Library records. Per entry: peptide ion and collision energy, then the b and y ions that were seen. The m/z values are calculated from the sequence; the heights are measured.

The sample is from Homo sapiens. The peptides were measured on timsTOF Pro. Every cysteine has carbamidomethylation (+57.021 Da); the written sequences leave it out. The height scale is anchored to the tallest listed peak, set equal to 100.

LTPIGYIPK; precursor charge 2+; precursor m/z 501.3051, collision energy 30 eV
pico 357.25 intens. 43 y3
pico 520.31 intens. 64 y4
pico 577.33 intens. 87 y5
pico 645.36 intens. 28 b6
pico 690.42 intens. 51 y6
pico 787.47 intens. 100 y7

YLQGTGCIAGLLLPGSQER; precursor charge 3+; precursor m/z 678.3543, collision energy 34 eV
pico 405.21 intens. 82 b3
pico 673.33 intens. 100 y6
pico 780.33 intens. 71 b7
pico 786.41 intens. 74 y7
pico 786.41 intens. 79 y15++
pico 899.49 intens. 56 y8
pico 1069.60 intens. 38 y10

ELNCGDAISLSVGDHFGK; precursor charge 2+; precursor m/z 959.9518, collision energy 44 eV
pico 351.20 intens. 45 y3
pico 488.26 intens. 36 y4
pico 517.21 intens. 30 b4
pico 660.31 intens. 88 y6
pico 759.38 intens. 7 y7
pico 760.29 intens. 36 b7
pico 846.41 intens. 48 y8
pico 873.38 intens. 56 b8
pico 959.49 intens. 36 y9
pico 1046.53 intens. 100 y10
pico 1159.61 intens. 60 y11
pico 1345.67 intens. 47 y13
pico 1402.70 intens. 25 y14
pico 1568.70 intens. 99 b15

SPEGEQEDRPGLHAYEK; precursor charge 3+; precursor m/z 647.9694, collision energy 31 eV
pico 439.22 intens. 35 y3
pico 510.26 intens. 47 y4
pico 514.72 intens. 67 b9++
pico 593.30 intens. 87 y10++
pico 628.26 intens. 96 b6
pico 647.31 intens. 77 y5
pico 648.30 intens. 74 b12++
pico 721.85 intens. 53 y12++
pico 757.30 intens. 49 b7
pico 786.38 intens. 76 y13++
pico 814.89 intens. 83 y14++
pico 879.41 intens. 63 y15++
pico 914.47 intens. 43 y8
pico 927.93 intens. 100 y16++

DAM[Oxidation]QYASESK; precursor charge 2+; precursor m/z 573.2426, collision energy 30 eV
pico 334.11 intens. 67 b3
pico 450.22 intens. 100 y4
pico 521.26 intens. 93 y5
pico 684.32 intens. 58 y6
pico 812.38 intens. 39 y7

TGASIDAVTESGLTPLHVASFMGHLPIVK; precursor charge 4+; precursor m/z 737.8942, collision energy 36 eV
pico 230.11 intens. 56 b3
pico 317.15 intens. 62 b4
pico 430.23 intens. 53 b5
pico 456.32 intens. 100 y4
pico 545.26 intens. 37 b6
pico 706.46 intens. 27 y6
pico 715.36 intens. 34 b8
pico 718.40 intens. 39 y13++
pico 763.48 intens. 94 y7
pico 774.94 intens. 22 y14++
pico 816.41 intens. 35 b9
pico 823.47 intens. 85 y15++
pico 873.99 intens. 43 y16++
pico 1002.56 intens. 35 y19++
pico 1032.48 intens. 24 b11
pico 1067.08 intens. 30 y20++
pico 1117.60 intens. 40 y21++
pico 1202.66 intens. 55 y23++
pico 1260.17 intens. 33 y24++
pico 1298.73 intens. 5 y12
pico 1435.79 intens. 41 y13

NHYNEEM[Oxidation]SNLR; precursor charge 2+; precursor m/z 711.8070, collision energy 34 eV
pico 252.11 intens. 100 b2
pico 415.17 intens. 67 b3
pico 489.28 intens. 97 y4
pico 636.31 intens. 49 y5
pico 894.40 intens. 48 y7
pico 1008.44 intens. 72 y8
pico 1021.37 intens. 57 b8
pico 1171.50 intens. 93 y9

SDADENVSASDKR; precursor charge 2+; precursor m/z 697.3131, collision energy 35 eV
pico 303.21 intens. 89 y2
pico 389.13 intens. 64 b4
pico 576.31 intens. 74 y5
pico 632.22 intens. 30 b6
pico 663.34 intens. 29 y6
pico 731.28 intens. 59 b7
pico 762.41 intens. 100 y7
pico 818.32 intens. 33 b8
pico 876.45 intens. 55 y8
pico 1005.50 intens. 84 y9
pico 1120.52 intens. 53 y10

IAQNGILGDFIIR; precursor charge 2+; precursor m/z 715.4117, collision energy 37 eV
pico 427.23 intens. 70 b4
pico 548.36 intens. 50 y4
pico 720.40 intens. 100 y6
pico 833.49 intens. 71 y7
pico 946.57 intens. 46 y8
pico 1003.59 intens. 86 y9
pico 1117.64 intens. 53 y10
pico 1245.69 intens. 32 y11

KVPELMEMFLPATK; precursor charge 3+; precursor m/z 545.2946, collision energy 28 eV
pico 284.18 intens. 60 b5++
pico 404.23 intens. 91 y7++
pico 416.25 intens. 53 y4
pico 454.27 intens. 78 b4
pico 529.33 intens. 69 y5
pico 567.35 intens. 48 b5
pico 676.40 intens. 100 y6
pico 698.39 intens. 52 b6
pico 807.44 intens. 38 y7
pico 827.43 intens. 94 b7
pico 936.49 intens. 53 y8
pico 1067.53 intens. 21 y9
pico 1105.54 intens. 88 b9

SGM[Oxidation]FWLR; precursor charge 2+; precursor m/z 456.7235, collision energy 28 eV
pico 288.20 intens. 66 y2
pico 292.10 intens. 54 b3
pico 474.28 intens. 86 y3
pico 621.35 intens. 74 y4
pico 768.39 intens. 100 y5
pico 825.41 intens. 24 y6